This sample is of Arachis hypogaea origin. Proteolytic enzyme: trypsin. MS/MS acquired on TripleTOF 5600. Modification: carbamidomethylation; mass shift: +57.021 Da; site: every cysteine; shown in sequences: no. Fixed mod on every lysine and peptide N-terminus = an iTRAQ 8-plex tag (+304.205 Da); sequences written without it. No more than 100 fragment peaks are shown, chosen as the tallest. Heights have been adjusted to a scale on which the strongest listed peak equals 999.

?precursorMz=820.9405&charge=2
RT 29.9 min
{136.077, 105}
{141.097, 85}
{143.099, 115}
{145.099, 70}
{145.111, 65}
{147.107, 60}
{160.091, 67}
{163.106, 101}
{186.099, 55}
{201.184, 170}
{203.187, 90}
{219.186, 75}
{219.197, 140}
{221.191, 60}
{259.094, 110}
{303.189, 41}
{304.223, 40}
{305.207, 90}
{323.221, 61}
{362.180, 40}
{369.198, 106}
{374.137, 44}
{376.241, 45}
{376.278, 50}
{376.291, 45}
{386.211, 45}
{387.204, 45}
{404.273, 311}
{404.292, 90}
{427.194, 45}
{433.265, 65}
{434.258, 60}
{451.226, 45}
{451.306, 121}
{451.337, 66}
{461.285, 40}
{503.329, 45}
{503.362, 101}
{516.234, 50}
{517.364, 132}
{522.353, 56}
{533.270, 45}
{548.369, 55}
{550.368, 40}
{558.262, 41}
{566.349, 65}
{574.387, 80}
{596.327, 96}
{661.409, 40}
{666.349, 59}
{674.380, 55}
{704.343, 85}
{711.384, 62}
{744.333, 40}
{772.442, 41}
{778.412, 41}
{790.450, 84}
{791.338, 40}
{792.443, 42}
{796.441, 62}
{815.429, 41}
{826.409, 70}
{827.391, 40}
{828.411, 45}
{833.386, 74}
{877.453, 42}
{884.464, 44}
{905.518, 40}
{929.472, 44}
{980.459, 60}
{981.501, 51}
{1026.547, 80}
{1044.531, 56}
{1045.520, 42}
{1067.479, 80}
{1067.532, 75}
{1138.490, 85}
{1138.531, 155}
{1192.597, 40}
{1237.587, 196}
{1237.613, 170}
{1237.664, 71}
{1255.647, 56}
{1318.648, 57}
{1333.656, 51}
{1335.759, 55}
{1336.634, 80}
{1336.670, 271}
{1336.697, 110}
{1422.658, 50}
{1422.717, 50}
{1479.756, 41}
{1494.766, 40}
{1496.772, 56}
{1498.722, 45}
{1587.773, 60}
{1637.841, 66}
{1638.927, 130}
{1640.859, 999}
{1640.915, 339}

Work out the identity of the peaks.
1640.859 [p], 404.273 [b1], 1237.587 [y11], 1138.531 [y10], 704.343 [y6], 1067.479 [y9], 574.387 [b3], 833.386 [y7], 1237.664 [b9-H2O], 980.459 [y8], 1255.647 [b9], 376.291 [a1], 386.211 [y3], 533.270 [y4], 661.409 [b4]

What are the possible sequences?
VVASFEGNFPNR
P(correct): 99%
Runners-up: n/a

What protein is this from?
dynamin GTPase (Ahy_B01g056286, A0A445AYL0), residues 365 to 376 (other genes whose proteins hold it: 1).

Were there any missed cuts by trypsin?
No, none.

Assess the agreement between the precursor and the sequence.
Calculated m/z: 820.9385; error: +2.4 ppm.

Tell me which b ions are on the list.
b1, b3, b4 and b9.